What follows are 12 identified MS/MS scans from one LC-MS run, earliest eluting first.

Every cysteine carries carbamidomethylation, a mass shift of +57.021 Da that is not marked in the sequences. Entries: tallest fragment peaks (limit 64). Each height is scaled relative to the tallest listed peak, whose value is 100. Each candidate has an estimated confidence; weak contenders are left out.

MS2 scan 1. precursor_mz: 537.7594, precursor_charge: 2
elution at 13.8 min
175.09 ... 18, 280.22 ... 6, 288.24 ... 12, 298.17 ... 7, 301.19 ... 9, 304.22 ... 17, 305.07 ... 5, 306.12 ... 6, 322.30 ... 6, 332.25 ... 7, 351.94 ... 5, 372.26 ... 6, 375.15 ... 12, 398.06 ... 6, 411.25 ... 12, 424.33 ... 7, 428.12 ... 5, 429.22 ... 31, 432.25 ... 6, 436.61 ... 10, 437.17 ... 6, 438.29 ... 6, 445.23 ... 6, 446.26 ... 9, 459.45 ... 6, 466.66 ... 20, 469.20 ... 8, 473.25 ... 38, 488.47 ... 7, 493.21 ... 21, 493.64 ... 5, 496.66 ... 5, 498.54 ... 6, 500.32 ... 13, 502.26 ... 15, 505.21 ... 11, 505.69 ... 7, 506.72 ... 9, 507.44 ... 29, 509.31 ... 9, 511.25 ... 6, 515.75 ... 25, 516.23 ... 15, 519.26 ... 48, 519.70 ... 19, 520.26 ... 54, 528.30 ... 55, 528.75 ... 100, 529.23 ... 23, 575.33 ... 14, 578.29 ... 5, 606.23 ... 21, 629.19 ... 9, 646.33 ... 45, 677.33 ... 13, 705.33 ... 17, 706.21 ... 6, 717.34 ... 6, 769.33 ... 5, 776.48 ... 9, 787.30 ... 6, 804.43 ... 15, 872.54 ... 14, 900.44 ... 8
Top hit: AAQSAAEAAER, 99%
Elemental formula: C42H71N15O18; Calculated monoisotopic mass: 1073.5102 Da
Peak assignments:
175.09	y1+
288.24	y5++
304.22	y2+
375.15	y3+
411.25	b5-H2O+
429.22	b5+
446.26	y4+
500.32	b6+
502.26	y10++
528.75	prec-H2O++
575.33	y5+
646.33	y6+
717.34	y7+
787.30	y8-NH3+
804.43	y8+
900.44	b10+

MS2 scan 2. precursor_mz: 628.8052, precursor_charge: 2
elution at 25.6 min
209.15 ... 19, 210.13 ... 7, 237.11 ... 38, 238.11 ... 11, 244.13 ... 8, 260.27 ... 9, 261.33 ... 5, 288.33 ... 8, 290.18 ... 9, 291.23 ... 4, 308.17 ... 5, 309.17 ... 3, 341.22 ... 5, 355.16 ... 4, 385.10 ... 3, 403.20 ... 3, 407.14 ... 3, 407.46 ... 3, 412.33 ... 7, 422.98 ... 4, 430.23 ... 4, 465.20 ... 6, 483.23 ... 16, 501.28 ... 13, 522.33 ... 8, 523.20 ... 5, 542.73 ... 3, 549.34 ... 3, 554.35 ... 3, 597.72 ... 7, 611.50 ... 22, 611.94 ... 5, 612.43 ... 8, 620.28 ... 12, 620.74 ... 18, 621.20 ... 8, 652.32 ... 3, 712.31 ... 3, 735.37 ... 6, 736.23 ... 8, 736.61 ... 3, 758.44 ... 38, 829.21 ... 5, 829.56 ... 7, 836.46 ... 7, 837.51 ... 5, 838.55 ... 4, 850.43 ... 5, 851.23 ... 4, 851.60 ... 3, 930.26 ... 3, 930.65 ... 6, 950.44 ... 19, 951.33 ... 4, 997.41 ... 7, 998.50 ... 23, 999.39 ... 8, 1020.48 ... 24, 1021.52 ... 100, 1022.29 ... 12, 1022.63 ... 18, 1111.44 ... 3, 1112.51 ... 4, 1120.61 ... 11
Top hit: HVAVDEGSSDLK, 99%
Elemental formula: C52H85N15O21; Calculated monoisotopic mass: 1255.6044 Da
Peak assignments:
209.15	a2+
237.11	b2+
260.27	y2+
290.18	b3-H2O+
308.17	b3+
407.46	b4+
522.33	b5+
549.34	y5+
735.37	y7+
850.43	y8+
997.41	b10+
1020.48	y10+

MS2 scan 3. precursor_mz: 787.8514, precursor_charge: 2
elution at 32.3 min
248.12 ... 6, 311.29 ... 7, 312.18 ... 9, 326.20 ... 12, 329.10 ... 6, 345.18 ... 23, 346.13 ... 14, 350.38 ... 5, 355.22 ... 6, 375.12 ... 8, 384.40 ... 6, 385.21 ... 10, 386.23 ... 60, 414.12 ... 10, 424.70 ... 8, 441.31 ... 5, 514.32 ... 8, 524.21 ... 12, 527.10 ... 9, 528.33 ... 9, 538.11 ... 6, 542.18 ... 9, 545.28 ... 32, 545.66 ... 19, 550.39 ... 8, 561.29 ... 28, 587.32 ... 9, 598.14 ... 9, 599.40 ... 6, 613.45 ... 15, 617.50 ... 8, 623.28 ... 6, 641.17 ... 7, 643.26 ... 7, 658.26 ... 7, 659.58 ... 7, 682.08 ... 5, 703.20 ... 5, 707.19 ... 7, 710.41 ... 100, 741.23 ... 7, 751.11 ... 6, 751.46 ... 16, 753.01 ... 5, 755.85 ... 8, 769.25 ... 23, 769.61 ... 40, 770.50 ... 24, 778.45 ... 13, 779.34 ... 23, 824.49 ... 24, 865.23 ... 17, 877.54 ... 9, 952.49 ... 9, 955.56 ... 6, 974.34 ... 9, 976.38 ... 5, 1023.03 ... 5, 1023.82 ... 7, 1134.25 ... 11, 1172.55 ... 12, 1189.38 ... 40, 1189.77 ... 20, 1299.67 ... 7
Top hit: M(+15.99)QEM(+15.99)AQNPNLPNR, 99%
Elemental formula: C62H103N21O23S2; Calculated monoisotopic mass: 1573.6977 Da
Peak assignments:
248.12	a2+
386.23	y3+
524.21	a4+
613.45	y5+
623.28	b5+
710.41	y6+
751.46	b6+
824.49	y7+
865.23	b7+
952.49	y8+
1172.55	b10-NH3+
1189.38	b10+
1299.67	y11+

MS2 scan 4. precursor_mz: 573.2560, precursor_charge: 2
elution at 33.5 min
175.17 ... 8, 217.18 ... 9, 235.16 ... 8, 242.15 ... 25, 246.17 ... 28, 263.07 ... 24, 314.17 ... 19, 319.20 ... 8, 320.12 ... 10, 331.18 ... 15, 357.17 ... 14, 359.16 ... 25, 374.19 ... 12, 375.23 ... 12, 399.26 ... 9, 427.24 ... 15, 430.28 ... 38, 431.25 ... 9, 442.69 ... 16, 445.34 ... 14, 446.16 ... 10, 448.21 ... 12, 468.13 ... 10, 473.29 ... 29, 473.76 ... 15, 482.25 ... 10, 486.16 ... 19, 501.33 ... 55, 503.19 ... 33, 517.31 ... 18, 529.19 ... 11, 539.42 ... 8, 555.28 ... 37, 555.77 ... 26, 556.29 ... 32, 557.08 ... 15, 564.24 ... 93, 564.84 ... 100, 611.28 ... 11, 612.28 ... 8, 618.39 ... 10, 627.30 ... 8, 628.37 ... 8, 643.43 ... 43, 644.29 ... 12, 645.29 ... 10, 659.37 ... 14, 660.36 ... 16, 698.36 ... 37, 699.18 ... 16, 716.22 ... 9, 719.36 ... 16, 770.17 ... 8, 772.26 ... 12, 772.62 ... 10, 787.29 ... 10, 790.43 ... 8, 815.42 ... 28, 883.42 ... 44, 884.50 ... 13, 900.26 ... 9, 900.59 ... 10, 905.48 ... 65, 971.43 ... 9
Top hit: FDGQSEYTAK, 99%
Elemental formula: C50H72N12O19; Calculated monoisotopic mass: 1144.5037 Da
Peak assignments:
235.16	a2+
263.07	b2+
319.20	y3+
320.12	b3+
430.28	b4-H2O+
448.21	b4+
482.25	y4+
564.24	prec-H2O++
611.28	y5+
698.36	y6+
699.18	y6+ isotope
883.42	y8+
884.50	y8+ isotope

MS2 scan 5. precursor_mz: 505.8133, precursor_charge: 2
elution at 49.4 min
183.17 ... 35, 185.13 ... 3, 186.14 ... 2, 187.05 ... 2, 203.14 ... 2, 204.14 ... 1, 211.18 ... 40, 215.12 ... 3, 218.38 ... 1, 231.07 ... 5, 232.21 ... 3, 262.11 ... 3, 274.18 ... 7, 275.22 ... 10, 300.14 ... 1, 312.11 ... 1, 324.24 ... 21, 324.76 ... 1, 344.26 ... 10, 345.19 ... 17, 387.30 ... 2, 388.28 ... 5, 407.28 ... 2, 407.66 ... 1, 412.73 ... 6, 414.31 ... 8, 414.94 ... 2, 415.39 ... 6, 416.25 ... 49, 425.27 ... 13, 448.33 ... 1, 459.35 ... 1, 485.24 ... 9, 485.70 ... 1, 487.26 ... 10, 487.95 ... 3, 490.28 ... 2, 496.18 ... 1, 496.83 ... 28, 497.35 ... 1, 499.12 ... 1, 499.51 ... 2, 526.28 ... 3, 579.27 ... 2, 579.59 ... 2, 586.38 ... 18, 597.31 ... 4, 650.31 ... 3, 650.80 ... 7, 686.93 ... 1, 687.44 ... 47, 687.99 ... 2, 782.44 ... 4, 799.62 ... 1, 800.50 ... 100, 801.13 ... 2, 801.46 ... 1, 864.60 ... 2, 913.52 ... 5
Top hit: PILTTAPVAK, 99%
Elemental formula: C47H83N11O13; Calculated monoisotopic mass: 1009.6172 Da
Peak assignments:
183.17	a2+
211.18	b2+
324.24	b3+
344.26	y7++
414.31	y4+
425.27	b4+
485.24	y5+
496.83	prec-H2O++
526.28	b5+
586.38	y6+
597.31	b6+
687.44	y7+
782.44	y8-H2O+
800.50	y8+
864.60	b9+
913.52	y9+

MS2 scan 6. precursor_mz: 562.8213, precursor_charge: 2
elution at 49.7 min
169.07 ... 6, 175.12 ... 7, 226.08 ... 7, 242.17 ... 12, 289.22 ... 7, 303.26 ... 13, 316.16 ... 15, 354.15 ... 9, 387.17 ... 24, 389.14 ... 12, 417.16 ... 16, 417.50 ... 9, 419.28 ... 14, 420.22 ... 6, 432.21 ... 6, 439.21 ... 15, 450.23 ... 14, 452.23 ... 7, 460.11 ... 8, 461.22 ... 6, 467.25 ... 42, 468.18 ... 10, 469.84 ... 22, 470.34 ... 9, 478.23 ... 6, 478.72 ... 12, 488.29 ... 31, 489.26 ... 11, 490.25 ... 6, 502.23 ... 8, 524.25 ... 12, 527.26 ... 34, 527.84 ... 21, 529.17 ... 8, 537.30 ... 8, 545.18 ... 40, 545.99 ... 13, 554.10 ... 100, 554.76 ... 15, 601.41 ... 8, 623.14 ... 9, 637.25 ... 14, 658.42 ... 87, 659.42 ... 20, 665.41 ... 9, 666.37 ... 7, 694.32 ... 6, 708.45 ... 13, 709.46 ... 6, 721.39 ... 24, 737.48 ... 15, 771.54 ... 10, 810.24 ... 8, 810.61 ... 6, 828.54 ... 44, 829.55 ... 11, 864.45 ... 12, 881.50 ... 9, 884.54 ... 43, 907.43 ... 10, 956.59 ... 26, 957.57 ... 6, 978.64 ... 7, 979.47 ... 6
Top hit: APQGLGLAGAAAK, 99%
Elemental formula: C49H85N15O15; Calculated monoisotopic mass: 1123.6350 Da
Peak assignments:
169.07	b2+
289.22	y3+
354.15	b4+
417.16	y5+
439.21	a5+
450.23	b5-NH3+
467.25	b5+
468.18	b5+ isotope
478.72	y11++
488.29	y6+
489.26	y6+ isotope
524.25	b6+
527.26	y12++
554.10	prec-H2O++
601.41	y7+
637.25	b7+
658.42	y8+
659.42	y8+ isotope
708.45	b8+
709.46	b8+ isotope
737.48	a9+
771.54	y9+
828.54	y10+
829.55	y10+ isotope
907.43	b11+
956.59	y11+
957.57	y11+ isotope
978.64	b12+
979.47	b12+ isotope

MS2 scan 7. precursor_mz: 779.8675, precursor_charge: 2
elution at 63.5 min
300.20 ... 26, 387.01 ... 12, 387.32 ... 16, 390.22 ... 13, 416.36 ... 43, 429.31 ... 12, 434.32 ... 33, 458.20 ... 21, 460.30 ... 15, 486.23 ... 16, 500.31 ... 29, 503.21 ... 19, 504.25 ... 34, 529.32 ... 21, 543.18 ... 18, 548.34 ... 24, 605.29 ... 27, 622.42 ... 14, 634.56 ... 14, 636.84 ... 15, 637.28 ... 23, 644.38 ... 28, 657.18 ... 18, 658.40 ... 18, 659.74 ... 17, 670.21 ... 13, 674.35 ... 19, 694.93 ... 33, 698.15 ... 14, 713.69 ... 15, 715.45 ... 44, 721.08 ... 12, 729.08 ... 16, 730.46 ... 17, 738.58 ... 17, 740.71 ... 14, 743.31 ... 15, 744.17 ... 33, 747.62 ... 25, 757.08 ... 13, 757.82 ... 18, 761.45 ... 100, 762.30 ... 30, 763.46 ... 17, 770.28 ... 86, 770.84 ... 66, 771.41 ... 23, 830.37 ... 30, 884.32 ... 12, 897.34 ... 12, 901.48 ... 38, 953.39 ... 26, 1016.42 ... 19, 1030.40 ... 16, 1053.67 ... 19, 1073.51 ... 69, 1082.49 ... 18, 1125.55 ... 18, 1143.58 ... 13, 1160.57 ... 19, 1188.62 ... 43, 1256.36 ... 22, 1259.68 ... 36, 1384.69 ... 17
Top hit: VAEADGDADADLLQR, 99%
Elemental formula: C63H103N19O27; Calculated monoisotopic mass: 1557.7271 Da
Peak assignments:
300.20	b3+
416.36	y3+
458.20	a5+
486.23	b5+
529.32	y4+
543.18	b6+
644.38	y5+
658.40	b7+
694.93	y13++
715.45	y6+
730.46	y14++
770.84	prec-H2O++
830.37	y7+
897.34	b10-H2O+
901.48	y8+
1016.42	y9+
1030.40	b11+
1073.51	y10+
1125.55	b12-H2O+
1143.58	b12+
1188.62	y11+
1259.68	y12+
1384.69	b14+

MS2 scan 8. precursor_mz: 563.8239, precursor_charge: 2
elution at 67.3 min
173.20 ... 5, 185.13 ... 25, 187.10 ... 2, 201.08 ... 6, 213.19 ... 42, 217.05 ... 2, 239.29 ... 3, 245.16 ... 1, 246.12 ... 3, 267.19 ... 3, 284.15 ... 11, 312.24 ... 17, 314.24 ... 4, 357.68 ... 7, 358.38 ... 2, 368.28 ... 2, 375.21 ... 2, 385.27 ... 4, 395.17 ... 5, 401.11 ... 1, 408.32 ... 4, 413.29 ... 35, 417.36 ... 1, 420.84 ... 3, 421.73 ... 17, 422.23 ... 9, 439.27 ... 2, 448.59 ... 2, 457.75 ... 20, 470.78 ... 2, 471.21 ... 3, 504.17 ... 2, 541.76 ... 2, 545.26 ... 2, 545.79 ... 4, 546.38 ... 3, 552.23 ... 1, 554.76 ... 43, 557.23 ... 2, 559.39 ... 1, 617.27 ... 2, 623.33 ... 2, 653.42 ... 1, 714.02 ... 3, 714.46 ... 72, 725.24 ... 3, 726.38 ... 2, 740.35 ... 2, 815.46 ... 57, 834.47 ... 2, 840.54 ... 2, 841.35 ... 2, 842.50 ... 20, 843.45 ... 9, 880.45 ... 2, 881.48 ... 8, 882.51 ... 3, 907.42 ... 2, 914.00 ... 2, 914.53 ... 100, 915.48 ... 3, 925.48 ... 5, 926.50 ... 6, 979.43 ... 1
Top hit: LVVTPLEEAR, 99%
Elemental formula: C50H87N13O16; Calculated monoisotopic mass: 1125.6394 Da
Peak assignments:
185.13	a2+
213.19	b2+
246.12	y2+
284.15	a3+
312.24	b3+
357.68	y6++
375.21	y3+
385.27	a4+
408.32	y7++
413.29	b4+
457.75	y8++
554.76	prec-H2O++
617.27	y5+
714.46	y6+
815.46	y7+
881.48	b8+
882.51	b8+ isotope
914.53	y8+
915.48	y8+ isotope

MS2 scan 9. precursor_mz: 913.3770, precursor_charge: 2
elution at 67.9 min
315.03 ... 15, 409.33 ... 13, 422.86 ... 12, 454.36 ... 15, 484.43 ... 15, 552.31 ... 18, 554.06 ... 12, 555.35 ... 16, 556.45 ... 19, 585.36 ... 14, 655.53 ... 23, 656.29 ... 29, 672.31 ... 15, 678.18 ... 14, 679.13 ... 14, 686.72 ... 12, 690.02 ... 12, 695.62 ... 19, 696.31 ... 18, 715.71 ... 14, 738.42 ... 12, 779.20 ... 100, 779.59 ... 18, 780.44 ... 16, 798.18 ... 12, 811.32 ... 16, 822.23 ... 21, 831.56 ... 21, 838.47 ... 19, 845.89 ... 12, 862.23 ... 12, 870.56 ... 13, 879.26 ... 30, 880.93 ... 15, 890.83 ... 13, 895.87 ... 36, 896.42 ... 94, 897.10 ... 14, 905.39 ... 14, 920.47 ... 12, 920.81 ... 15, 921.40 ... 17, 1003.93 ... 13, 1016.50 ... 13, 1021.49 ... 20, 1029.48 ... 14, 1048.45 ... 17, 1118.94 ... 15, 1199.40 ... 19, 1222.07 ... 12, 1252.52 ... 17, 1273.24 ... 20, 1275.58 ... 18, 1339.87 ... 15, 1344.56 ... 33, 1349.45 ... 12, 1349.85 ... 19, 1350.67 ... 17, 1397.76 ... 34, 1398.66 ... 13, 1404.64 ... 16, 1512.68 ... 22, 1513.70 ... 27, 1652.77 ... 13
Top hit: QSVPAADQSMMEQSTSE, 90%
Elemental formula: C71H116N20O32S2; Calculated monoisotopic mass: 1824.7506 Da
Peak assignments:
315.03	b3+
554.06	b6+
779.20	b8-H2O+
811.32	y7+
1029.48	y9+
1275.58	b12+

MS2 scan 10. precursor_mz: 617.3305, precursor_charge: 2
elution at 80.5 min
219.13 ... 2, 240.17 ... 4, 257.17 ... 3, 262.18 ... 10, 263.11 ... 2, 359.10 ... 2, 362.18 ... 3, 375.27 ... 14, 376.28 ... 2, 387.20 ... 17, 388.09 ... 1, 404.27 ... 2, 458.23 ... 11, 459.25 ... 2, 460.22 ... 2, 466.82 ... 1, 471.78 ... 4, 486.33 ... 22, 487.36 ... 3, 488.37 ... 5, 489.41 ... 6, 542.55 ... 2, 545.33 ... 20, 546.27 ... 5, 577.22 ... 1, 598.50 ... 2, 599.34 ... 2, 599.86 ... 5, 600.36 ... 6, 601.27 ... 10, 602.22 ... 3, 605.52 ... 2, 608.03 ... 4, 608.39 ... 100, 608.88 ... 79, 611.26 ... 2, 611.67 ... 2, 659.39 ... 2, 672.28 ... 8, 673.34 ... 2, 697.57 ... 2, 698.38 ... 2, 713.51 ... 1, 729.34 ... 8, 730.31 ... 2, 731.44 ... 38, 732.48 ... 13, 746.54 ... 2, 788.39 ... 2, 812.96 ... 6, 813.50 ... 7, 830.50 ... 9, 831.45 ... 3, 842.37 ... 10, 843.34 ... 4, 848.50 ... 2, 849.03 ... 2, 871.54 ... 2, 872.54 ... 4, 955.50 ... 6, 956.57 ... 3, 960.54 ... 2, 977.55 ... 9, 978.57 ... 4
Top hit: QQFVDAGLLSR, 99%
Elemental formula: C54H88N16O17; Calculated monoisotopic mass: 1232.6513 Da
Peak assignments:
240.17	b2-NH3+
257.17	b2+
262.18	y2+
375.27	y3+
387.20	b3-NH3+
388.09	b3-NH3+ isotope
486.33	b4-NH3+
487.36	b4-NH3+ isotope
488.37	y4+
489.41	y9++
545.33	y5+
546.27	y5+ isotope
599.34	y6-NH3+
600.36	b5-H2O+
601.27	b5-NH3+
602.22	b5-NH3+ isotope
608.39	prec-H2O++
672.28	b6-NH3+
673.34	b6-NH3+ isotope
729.34	b7-NH3+
730.31	b7-NH3+ isotope
731.44	y7+
732.48	y7+ isotope
813.50	y8-NH3+
830.50	y8+
842.37	b8-NH3+
843.34	b8-NH3+ isotope
955.50	b9-NH3+
956.57	b9-NH3+ isotope
977.55	y9+
978.57	y9+ isotope

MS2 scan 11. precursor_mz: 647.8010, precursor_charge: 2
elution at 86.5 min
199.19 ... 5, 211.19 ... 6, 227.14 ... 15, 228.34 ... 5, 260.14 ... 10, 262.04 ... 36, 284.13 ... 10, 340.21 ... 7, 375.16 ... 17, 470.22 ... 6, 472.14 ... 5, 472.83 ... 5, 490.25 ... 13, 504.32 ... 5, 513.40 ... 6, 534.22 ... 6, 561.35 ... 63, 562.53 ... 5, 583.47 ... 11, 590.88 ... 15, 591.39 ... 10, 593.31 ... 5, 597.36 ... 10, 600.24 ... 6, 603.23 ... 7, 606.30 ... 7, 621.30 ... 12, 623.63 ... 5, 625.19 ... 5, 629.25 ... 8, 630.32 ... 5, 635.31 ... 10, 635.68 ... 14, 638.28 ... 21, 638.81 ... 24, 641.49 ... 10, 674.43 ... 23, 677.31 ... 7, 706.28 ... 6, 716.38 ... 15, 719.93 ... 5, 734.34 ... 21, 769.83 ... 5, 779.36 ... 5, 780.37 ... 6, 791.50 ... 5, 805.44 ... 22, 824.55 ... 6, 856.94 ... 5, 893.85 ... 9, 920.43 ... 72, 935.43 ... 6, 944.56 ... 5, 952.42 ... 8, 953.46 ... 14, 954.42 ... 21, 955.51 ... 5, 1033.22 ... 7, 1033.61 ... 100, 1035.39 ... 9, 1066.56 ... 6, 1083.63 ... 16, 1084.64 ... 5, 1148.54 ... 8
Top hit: TCLDMLGEDLK, 99%
Elemental formula: C53H91N13O20S2; Calculated monoisotopic mass: 1293.5945 Da
Peak assignments:
260.14	y2+
262.04	b2+
375.16	b3+ or y3+
472.14	b4-H2O+
490.25	b4+
504.32	y4+
561.35	y5+
562.53	y5+ isotope
593.31	a5+
597.36	y10++
603.23	b5-H2O+
621.30	b5+
638.81	prec-H2O++
674.43	y6+
716.38	b6-H2O+
734.34	b6+
791.50	b7+
805.44	y7+
920.43	y8+
1033.61	y9+
1035.39	b9+
1148.54	b10+

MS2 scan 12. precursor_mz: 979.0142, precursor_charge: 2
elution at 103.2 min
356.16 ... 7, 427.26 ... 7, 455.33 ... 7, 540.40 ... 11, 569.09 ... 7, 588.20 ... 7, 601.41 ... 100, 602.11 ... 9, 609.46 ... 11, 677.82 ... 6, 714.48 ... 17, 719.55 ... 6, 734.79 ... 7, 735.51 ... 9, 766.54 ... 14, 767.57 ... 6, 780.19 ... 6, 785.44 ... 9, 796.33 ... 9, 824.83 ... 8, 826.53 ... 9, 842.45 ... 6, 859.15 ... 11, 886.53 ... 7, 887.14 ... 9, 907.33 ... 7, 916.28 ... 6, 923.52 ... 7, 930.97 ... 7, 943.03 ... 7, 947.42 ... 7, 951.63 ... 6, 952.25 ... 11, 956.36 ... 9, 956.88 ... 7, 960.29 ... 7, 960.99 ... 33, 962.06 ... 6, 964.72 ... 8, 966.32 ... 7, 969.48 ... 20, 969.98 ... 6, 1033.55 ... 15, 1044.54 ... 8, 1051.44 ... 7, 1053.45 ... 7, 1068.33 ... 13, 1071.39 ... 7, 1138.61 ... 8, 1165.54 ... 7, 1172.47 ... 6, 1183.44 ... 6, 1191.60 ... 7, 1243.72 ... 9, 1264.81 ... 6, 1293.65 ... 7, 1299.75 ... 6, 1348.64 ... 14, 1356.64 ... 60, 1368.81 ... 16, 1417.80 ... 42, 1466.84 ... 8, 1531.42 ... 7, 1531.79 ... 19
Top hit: LALQNPESAFTAIPEEVK, 99%
Elemental formula: C88H141N21O29; Calculated monoisotopic mass: 1956.0204 Da
Peak assignments:
540.40	b5+
601.41	y5+
609.46	a6+
714.48	y6+
766.54	b7+
785.44	y7+
886.53	y8+
887.14	y16++
1033.55	y9+
1191.60	y11+
1243.72	b12+
1356.64	b13+
1417.80	y13+
1531.79	y14+

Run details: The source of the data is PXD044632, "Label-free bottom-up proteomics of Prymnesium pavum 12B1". Organism of origin: Prymnesium parvum. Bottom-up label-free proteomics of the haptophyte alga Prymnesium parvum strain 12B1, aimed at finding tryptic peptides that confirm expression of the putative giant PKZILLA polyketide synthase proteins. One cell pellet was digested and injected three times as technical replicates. Sample conditions: strain: 12B1; material: lyophilized cell pellet; extract: tryptic peptides (urea/SDS lysate). The proteins had been digested by trypsin. Instrument = Orbitrap Fusion; fragmentation = CID. Fragment m/z values are accurate only to about 0.5.